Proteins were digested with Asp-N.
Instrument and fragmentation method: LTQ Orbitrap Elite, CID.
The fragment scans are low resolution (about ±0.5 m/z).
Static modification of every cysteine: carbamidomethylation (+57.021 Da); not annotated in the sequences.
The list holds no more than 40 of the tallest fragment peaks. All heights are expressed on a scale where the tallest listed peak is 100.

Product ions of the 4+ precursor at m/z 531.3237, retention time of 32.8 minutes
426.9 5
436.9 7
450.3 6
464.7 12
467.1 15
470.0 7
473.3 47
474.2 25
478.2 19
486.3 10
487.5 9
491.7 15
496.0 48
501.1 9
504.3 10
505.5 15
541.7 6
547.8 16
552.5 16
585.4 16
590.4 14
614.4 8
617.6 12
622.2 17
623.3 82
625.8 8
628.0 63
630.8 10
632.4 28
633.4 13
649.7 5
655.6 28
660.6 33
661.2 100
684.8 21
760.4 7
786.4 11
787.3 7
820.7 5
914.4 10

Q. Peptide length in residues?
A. Peptide length = 18 residues.

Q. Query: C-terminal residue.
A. Serine, S.

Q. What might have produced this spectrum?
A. AAINIVKKRTKPFKRHQS
Probability correct: 90%
Other contenders: LRSLDKSLYLLVKKSKSSG [5%]
Another sequence also explains some of the peaks.

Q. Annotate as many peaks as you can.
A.
* 450.3 = y7++
* 623.3 = y15+++
* 661.2 = b12++
* 684.8 = y17+++

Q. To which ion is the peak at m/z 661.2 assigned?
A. That peak, m/z 661.2, is b12++: the first 12 residues (AAINIVKKRTKP), charge 2+.

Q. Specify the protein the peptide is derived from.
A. Large ribosomal subunit protein eL32B (rpl3201, O42935), residues 2 to 19.